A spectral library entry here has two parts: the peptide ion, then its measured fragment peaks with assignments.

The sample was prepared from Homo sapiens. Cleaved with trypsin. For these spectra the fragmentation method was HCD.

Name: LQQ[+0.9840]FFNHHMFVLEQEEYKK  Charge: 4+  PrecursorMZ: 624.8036
#1 120.080:360 [imm F]
#2 129.101:999 [y1-18]
#3 130.085:187 [y1-17]
#4 131.117:255
#5 136.075:388 [imm Y]
#6 147.112:300 [y1]
#7 175.118:131
#8 200.138:99
#9 205.063:132
#10 215.137:145
#11 225.122:105 [b2-17]
#12 242.148:249 [b2]
#13 249.122:143
#14 258.107:127 [internal QQ[+0.9840]]
#15 275.206:142 [y2]
#16 292.163:153 [internal YK]
#17 310.175:125
#18 318.147:157
#19 371.190:146 [b3]
#20 438.269:141 [y3]
#21 545.732:116
#22 556.773:98
#23 567.312:157 [y4]
#24 592.768:100 [b9(2+)]
#25 652.303:121
#26 666.298:172 [b10(2+)]
#27 696.352:216 [y5]
#28 715.835:106 [b11(2+)]
#29 741.311:173
#30 742.316:253
#31 747.426:114
#32 807.390:98 [y6-17]
#33 812.348:106
#34 824.411:190 [y6]
#35 855.402:116
#36 860.508:127
#37 887.476:165
#38 931.539:218
#39 953.450:247 [y7]
#40 1066.535:242 [y8]
Confidence in the match: probable, 85%
Next best: LQQFFN[+0.9840]HHMFVLEQEEYKK [outside chance, 10%]